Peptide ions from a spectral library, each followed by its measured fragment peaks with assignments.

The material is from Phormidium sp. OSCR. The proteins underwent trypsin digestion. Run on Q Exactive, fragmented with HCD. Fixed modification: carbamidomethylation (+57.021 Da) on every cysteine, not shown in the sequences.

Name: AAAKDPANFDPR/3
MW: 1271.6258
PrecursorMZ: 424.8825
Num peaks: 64
96.906 7
101.071 2
110.071 5
115.087 22 a2
120.081 11 Imm-F
129.102 28
129.111 1 Imm-R
130.086 1
131.117 2
136.075 5
141.101 2
143.081 9 b2
143.118 2
147.112 3
157.097 5
171.149 2
173.128 17
175.119 19 y1
185.164 12
200.139 5 AK internal
201.122 2
211.144 1
213.087 2 DP internal
213.159 2
234.204 1
240.134 1
254.160 2 y2-H2O
255.144 6 y2-NH3
256.139 1
256.165 4
272.126 2
272.171 100 y2
274.187 2
299.169 2
315.166 2 AKD internal
394.190 2
402.207 1
437.636 1
439.229 2 b5-H2O
457.239 7 b5
459.245 2
483.251 2
500.280 2
508.781 2
522.268 1
545.235 2 PANFD internal
546.299 2
547.292 1
554.289 3 b6
571.316 1
625.329 2 b7
626.323 2
648.306 6 y5
658.346 2
675.339 3
676.339 4
719.354 2 y6
739.367 2 b8
786.375 2
803.400 5
804.397 6
816.393 5 y7
859.391 2
917.482 5
Posterior probability: 99%